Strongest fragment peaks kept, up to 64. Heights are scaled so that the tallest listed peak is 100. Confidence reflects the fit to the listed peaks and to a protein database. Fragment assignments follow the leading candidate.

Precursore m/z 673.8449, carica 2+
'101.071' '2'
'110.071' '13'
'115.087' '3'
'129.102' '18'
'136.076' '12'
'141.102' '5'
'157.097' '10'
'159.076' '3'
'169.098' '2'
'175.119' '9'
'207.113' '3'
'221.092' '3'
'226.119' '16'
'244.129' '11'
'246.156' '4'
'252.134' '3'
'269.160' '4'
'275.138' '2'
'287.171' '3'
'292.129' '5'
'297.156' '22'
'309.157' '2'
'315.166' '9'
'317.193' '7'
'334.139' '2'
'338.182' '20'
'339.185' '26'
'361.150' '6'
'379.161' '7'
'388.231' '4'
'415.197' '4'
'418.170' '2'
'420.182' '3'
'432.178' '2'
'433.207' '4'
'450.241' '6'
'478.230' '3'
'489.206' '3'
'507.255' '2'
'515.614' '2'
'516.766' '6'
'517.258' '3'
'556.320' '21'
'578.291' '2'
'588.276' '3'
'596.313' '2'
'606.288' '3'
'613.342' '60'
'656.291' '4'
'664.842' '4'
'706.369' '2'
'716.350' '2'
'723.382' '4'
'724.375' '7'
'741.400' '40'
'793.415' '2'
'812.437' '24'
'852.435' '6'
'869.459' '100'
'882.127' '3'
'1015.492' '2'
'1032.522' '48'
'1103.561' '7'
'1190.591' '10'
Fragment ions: 101.071 is immonium Q, 129.102 is a2, 136.076 is immonium Y, 141.102 is int. PA-CO, 157.097 is b2, 159.076 is int. SA, 169.098 is int. PA, 175.119 is y1, 221.092 is int. YG, 226.119 is b3-H2O, 244.129 is b3, 246.156 is y2, 287.171 is a4, 292.129 is int. AYG, 297.156 is b4-H2O, 315.166 is b4, 317.193 is y3, 379.161 is int. SAYG, 388.231 is y4, 478.230 is b5, 516.766 is y11²⁺, 556.320 is y6, 578.291 is a7, 588.276 is b7-H2O, 596.313 is y7-NH3, 606.288 is b7, 613.342 is y7, 664.842 is prec-H2O²⁺, 724.375 is y8-NH3, 741.400 is y8, 812.437 is y9, 852.435 is y10-NH3, 869.459 is y10, 1015.492 is y11-NH3, 1032.522 is y11, 1103.561 is y12, 1190.591 is y13
Putative peptide: GVSAYGAQGPAAAAR
ID confidence: very strong, 99%
Formula: C57H91N19O19
Monoisotopic mass: 1345.6739 Da
Matched intensity: 79%
Bond coverage: 12 of 14
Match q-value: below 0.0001
Source protein: Fibronectin type-III domain-containing protein (Amuc_1593, B2ULM6)
Residues: 471-485
Organism: Akkermansia muciniphila
Observed mass: 1345.675 Da
Stretches of unproven order: G1-V2, P10-A11

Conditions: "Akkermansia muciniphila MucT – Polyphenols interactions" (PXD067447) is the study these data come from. The origin of the sample is Akkermansia muciniphila ATCC BAA-835. Conditions of this sample: strain: MucT (ATCC BAA-835); material: cells; medium: basal medium; treatment: vehicle control; time: 12 h. Enzyme: trypsin. Instrument: Orbitrap Exploris 480, HCD.